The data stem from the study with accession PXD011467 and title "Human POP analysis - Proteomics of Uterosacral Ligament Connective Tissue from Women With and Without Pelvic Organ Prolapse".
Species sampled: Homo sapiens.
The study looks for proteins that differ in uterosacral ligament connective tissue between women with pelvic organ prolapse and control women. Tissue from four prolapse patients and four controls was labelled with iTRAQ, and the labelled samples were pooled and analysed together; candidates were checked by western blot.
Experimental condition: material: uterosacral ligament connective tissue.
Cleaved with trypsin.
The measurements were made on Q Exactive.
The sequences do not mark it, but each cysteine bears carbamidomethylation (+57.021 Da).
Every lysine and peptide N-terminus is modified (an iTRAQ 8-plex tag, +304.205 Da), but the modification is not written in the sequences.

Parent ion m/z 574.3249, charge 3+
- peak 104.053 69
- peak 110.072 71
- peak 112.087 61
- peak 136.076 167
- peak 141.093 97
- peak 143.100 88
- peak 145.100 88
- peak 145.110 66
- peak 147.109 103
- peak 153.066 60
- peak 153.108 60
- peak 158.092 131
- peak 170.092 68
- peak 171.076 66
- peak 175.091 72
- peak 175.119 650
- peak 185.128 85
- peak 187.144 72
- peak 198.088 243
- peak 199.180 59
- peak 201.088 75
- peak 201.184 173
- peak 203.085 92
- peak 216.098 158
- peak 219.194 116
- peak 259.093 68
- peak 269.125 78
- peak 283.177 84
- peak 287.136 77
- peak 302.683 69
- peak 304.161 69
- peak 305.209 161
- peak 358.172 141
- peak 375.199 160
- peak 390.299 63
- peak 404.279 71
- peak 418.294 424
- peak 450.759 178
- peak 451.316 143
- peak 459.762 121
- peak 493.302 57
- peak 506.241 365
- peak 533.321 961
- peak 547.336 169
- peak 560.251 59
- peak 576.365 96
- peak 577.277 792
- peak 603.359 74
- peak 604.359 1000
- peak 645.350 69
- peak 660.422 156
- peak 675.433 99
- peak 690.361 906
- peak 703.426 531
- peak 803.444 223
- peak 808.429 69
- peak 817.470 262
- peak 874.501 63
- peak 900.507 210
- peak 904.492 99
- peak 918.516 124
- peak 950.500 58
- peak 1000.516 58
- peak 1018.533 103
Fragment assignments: 175.12 -> y1, 304.16 -> y2, 375.20 -> y3, 506.24 -> y4, 577.28 -> y5, 690.36 -> y6, 803.44 -> y7, 904.49 -> y8, 1018.53 -> y9, 418.29 -> b1, 533.32 -> b2, 604.36 -> b3, 703.43 -> b4, 817.47 -> b5, 918.52 -> b6, 158.09 -> y1-NH3, 287.14 -> y2-NH3, 358.17 -> y3-NH3, 560.25 -> y5-NH3, 1000.52 -> y9-H2O, 900.51 -> b6-H2O, 390.30 -> a1, 576.37 -> a3, 675.43 -> a4, 175.09 -> int. AM-CO, 185.13 -> int. LA, 198.09 -> int. NT-H2O, 201.09 -> int. AE, 203.09 -> int. AM, 216.10 -> int. NT, 104.05 -> imm M, 112.09 -> imm R-NH3
ID: LDAVNTLLAMAER, probability 0.99
Monoisotopic mass: 1719.9496 Da
Mass error: +1.9 ppm
Share of listed intensity explained: 74%
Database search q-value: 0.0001
Source protein: Myoferlin (MYOF, Q9NZM1)
Protein positions: 654-666
Protein's organism: Homo sapiens
Measured neutral mass: 1719.953 Da
Order not shown by the fragments: none